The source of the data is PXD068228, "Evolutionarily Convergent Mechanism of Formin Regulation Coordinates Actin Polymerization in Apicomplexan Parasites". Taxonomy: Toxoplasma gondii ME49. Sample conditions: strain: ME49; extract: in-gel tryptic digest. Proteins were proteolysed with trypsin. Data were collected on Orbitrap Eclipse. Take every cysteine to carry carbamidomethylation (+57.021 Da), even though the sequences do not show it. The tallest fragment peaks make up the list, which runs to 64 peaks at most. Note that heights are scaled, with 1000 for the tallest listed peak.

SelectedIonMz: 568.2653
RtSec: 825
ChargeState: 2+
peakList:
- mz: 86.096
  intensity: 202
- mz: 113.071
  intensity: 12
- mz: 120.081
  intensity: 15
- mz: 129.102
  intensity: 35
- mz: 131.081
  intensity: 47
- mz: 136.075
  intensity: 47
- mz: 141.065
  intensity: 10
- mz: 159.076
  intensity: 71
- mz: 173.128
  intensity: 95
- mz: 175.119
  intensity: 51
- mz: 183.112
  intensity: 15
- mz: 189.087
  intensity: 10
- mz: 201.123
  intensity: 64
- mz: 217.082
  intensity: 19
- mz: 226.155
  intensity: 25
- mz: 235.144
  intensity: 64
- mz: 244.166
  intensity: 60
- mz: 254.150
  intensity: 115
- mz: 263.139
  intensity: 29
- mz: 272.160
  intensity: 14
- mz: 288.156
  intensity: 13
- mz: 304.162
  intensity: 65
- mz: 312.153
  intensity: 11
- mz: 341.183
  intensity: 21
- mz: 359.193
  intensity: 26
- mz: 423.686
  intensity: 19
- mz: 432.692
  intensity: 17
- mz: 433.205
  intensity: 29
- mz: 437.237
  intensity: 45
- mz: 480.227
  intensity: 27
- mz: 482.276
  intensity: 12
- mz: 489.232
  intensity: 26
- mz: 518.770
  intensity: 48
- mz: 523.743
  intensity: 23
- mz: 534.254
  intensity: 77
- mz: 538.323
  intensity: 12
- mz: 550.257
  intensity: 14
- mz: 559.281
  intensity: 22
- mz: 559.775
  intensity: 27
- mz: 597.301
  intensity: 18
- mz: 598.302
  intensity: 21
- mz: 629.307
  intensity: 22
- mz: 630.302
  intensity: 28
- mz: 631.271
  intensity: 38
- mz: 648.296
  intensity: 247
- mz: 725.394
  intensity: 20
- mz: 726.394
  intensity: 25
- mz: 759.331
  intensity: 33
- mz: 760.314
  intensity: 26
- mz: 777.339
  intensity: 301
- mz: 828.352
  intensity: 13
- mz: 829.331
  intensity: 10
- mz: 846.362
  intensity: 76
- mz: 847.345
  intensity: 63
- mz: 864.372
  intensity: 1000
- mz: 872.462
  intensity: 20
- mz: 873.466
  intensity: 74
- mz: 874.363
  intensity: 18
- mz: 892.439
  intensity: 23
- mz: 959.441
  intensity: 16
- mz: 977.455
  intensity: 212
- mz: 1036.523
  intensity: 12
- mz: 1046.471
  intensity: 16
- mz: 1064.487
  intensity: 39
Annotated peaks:
ion	m/z
y1 +R	175.119
y2 +E	304.162
y3 +E	433.205
y4 +T	534.254
y5 +N	648.296
y6 +E	777.339
y7 +S	864.372
y7(2+)	432.692
y8 +L	977.455
y8(2+)	489.232
y9 +S	1064.487
b2 +AS	159.076
b3 +L	272.160
b4 +S	359.193
y5-NH3	631.271
y6-H2O	759.331
y6-NH3	760.314
y7-H2O	846.362
y7-NH3	847.345
y7-H2O(2+)	423.686
y8-H2O	959.441
y8-H2O(2+)	480.227
y9-H2O	1046.471
y9-H2O(2+)	523.743
b2-H2O	141.065
b3-H2O	254.150
b4-H2O	341.183
a2	131.081
a3	244.166
int SL-CO	173.128
int SL-H2O	183.112
int SE-CO	189.087
int SL	201.123
int SE	217.082
int SLS	288.156
imm(L/I)	86.096
Candidate: ASLSENTEER, 0.99
Precursor mass error: +0.7 ppm
Bond coverage: 9 of 9
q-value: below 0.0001
Species: Toxoplasma gondii
Order taken from the database: none